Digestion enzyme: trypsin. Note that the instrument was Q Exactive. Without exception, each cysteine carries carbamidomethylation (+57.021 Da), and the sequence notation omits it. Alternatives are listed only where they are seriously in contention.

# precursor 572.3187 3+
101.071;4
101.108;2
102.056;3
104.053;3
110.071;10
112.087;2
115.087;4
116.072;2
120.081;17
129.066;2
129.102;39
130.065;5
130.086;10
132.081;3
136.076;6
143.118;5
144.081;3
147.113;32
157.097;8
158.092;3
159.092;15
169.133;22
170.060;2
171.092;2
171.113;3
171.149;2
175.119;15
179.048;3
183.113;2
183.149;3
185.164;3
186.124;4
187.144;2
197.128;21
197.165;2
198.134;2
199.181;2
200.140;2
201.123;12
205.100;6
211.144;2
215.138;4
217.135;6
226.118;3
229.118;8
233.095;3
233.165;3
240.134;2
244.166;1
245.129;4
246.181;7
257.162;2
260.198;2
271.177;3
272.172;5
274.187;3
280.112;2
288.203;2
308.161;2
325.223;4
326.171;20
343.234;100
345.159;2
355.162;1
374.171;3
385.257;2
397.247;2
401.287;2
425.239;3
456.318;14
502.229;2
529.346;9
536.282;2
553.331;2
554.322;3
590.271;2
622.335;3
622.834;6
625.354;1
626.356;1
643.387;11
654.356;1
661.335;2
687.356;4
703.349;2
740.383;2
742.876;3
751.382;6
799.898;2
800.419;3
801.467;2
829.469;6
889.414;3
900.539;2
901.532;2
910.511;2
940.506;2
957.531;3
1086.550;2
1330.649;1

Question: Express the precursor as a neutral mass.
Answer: Taking the proton mass 1.00728 off the m/z and then multiplying by 3 gives 1713.934 Da.

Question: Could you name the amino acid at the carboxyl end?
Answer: R, that is, arginine.

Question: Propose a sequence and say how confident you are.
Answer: KAGKPFEQWNGALLR [near certain, 99%]

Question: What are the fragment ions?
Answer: 175.119 = y1 | 288.203 = y2 | 401.287 = y3 | 529.346 = y5 | 643.387 = y6 | 829.469 = y7 | 957.531 = y8 | 200.140 = b2 | 257.162 = b3 | 385.257 = b4 | 158.092 = y1-NH3 | 271.177 = y2-NH3 | 626.356 = y6-NH3 | 940.506 = y8-NH3 | 183.113 = b2-NH3 | 240.134 = b3-NH3 | 120.081 = b3-H2O++ | 101.108 = a1 | 101.071 = imm(Q) | 102.056 = imm(E) | 112.087 = imm(R-NH3) | 159.092 = imm(W)

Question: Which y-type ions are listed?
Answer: y1, y2, y3, y5, y6, y7 and y8.

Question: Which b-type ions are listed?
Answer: b2, b3 and b4.

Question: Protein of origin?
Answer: UDP-glucose 4-epimerase (NCU04442, Q7RZ32), residues 180 to 194.

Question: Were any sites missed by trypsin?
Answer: The chain stayed uncut after K1, which makes 1.